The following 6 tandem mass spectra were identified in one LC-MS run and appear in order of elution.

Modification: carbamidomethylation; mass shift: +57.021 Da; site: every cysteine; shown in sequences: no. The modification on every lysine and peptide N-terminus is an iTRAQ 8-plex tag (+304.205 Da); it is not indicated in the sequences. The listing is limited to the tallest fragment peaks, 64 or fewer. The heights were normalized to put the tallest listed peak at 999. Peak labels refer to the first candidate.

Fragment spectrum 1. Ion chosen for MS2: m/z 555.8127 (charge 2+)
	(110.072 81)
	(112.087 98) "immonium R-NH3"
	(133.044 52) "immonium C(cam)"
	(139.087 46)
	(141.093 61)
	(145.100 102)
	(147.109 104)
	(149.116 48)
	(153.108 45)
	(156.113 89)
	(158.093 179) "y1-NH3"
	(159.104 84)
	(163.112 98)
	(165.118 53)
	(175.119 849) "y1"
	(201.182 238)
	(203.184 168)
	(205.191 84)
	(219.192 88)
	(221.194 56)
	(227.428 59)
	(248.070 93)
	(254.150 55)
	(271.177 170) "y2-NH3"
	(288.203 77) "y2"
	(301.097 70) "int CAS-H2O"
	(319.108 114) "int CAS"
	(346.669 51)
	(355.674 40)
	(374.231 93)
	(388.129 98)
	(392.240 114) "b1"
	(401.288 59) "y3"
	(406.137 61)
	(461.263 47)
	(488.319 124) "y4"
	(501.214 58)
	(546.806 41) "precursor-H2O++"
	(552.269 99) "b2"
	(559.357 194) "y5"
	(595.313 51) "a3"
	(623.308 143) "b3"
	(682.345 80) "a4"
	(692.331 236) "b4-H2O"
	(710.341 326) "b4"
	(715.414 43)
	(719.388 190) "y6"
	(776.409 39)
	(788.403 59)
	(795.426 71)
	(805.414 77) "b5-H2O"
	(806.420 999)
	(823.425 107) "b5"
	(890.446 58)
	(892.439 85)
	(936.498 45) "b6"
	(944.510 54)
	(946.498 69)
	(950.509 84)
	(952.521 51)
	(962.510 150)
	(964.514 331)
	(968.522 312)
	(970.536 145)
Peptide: SCASLLR
Confidence in the match: 0.99
Monoisotopic mass: 1109.6170 Da

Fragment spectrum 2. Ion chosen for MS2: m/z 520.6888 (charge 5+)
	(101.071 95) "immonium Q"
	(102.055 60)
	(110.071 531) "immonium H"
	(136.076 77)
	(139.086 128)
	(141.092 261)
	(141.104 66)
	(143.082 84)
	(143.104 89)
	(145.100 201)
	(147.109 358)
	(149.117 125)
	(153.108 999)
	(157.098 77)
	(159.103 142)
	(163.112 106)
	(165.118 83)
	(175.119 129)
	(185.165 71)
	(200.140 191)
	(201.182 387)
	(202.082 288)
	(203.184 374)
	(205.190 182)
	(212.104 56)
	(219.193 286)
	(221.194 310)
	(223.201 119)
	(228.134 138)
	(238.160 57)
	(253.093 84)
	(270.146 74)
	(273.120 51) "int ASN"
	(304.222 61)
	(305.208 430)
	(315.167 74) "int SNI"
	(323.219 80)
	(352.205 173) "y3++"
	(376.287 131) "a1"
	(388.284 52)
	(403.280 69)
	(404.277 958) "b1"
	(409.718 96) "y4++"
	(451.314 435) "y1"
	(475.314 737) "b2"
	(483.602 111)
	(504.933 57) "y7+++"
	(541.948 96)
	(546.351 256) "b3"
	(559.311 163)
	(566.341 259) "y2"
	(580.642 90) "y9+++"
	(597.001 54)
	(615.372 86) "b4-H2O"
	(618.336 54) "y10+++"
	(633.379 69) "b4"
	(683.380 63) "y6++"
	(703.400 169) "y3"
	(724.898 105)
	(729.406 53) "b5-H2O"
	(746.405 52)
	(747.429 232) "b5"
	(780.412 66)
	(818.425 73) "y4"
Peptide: VAASNIVQM(ox)KDDHDK
Confidence in the match: 0.99
Monoisotopic mass: 2598.4204 Da

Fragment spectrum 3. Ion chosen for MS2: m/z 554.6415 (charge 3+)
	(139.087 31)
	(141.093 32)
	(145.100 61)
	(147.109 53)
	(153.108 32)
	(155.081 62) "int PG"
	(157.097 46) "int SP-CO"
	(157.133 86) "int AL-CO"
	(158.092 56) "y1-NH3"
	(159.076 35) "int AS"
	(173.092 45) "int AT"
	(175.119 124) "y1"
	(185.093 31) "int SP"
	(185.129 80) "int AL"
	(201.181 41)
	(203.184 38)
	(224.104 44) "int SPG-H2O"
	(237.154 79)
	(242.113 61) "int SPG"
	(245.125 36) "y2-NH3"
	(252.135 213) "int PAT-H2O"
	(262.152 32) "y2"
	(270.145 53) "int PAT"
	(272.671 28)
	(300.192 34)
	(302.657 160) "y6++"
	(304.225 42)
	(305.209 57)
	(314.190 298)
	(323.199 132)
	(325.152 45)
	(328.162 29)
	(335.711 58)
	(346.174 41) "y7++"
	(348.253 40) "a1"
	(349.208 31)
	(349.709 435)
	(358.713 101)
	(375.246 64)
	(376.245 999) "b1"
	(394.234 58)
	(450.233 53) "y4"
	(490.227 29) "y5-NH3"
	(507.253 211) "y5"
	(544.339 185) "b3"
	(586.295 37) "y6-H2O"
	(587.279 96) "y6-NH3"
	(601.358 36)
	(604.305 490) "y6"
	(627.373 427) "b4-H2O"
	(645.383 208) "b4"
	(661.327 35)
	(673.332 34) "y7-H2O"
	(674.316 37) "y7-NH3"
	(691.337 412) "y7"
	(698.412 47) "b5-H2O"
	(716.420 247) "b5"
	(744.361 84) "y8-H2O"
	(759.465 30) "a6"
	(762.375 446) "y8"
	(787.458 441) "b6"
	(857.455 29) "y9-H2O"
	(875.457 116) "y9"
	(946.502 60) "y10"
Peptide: APATAALASPGSTSR
Confidence in the match: 0.99
Monoisotopic mass: 1660.9051 Da

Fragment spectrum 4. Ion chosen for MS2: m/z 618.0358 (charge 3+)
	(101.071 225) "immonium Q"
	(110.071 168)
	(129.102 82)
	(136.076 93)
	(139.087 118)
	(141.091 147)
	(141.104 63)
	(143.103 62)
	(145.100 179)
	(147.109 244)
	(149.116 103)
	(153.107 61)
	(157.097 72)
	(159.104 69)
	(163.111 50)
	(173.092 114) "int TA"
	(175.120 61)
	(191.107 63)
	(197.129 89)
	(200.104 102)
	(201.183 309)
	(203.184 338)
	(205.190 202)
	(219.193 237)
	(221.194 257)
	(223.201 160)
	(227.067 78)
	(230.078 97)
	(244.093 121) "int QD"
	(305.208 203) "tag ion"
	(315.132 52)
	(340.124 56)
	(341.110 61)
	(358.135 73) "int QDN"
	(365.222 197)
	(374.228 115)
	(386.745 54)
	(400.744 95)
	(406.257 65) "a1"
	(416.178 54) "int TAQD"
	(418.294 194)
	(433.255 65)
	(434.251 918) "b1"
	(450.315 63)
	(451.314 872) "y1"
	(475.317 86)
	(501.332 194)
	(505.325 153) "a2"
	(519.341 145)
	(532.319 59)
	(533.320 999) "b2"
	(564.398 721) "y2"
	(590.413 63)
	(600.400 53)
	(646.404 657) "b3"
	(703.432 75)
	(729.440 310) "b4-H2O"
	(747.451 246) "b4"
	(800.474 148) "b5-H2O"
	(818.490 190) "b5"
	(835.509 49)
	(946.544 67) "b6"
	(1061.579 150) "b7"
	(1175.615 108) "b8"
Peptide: EVITAQDNIIK
Confidence in the match: 0.99
Monoisotopic mass: 1851.0927 Da

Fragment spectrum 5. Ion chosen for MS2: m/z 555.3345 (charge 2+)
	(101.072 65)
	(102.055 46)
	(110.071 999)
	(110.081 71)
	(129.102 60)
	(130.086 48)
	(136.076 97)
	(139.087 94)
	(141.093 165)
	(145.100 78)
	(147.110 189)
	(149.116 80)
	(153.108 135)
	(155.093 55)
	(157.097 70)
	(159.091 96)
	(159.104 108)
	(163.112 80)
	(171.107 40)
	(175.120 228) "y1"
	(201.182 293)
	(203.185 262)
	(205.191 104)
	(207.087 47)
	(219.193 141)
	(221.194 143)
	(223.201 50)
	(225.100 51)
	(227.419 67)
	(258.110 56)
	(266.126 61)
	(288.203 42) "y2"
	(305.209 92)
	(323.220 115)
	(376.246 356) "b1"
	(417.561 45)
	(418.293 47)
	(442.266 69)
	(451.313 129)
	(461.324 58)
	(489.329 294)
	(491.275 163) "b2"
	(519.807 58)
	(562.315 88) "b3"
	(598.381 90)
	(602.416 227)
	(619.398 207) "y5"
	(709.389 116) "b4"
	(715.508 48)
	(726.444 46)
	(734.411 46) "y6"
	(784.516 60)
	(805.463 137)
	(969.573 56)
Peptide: ADAFIIR
Confidence in the match: 0.98
Monoisotopic mass: 1108.6547 Da

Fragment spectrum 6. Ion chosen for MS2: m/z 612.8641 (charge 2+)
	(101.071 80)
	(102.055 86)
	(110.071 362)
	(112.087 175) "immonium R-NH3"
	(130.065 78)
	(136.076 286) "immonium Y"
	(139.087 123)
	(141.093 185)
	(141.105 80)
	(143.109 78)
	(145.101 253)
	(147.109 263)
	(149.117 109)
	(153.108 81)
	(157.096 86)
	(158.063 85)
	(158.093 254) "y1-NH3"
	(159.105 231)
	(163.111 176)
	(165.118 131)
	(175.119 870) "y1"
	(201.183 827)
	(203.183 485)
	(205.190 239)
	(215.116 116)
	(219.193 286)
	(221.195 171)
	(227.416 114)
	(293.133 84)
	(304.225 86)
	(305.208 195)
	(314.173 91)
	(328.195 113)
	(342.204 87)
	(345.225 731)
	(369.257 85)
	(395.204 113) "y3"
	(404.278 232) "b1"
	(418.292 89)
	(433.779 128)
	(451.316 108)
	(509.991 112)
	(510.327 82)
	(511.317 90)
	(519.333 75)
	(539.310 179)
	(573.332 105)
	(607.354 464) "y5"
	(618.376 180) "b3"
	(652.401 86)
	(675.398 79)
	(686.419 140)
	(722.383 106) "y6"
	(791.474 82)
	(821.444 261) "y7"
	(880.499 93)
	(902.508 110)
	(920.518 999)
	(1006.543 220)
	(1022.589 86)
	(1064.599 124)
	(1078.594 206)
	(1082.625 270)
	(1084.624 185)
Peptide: VVDLVGYR
Confidence in the match: 0.95
Monoisotopic mass: 1223.7181 Da

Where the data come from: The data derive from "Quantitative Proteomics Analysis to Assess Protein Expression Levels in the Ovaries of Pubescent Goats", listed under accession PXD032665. The sample material stems from Capra hircus. Sample details: strain: Anhui white goat; material: ovary; itraq mix: prepubertal and pubertal ovaries. Protein digestion was performed with trypsin. The data come from Q Exactive HF.